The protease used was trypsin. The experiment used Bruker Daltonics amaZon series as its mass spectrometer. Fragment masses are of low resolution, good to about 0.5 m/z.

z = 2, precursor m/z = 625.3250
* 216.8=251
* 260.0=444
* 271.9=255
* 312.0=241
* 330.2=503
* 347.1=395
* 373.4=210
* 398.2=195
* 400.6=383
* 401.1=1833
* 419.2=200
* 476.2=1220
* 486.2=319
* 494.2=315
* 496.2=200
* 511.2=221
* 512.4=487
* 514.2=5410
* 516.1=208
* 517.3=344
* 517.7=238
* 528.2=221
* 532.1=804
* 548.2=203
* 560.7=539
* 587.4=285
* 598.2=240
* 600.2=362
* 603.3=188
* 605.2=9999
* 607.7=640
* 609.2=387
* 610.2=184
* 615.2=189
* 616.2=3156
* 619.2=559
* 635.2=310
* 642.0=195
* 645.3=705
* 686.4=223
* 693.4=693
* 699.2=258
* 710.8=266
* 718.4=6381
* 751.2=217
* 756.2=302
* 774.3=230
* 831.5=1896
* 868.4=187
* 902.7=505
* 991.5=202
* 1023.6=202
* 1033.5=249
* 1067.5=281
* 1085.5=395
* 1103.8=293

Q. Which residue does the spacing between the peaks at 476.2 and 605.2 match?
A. The spacing of 129.0 matches glutamate (E), whose residue mass is 129.0.

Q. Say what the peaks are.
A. y2 +IK = 260.0; y3 +S = 347.1; y4 +E = 476.2; y5 +E = 605.2; y6 +I = 718.4; y7 +L = 831.5; y9 +MA = 1033.5; y9^2 = 517.3; b5 = 532.1; b6 +I = 645.3; b7 +E = 774.3; b4-18 = 401.1; b5-18 = 514.2; b7-18 = 756.2; b10-18 = 1085.5; precursor-18^2 = 616.2

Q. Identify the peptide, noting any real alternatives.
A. ESMALIEESIK
Certainty: 0.99
Competing matches: -

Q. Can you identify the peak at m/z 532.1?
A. mz=532.1; ion=b5; description=the first 5 residues (ESMAL), charge 1+

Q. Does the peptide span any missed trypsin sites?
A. It has none.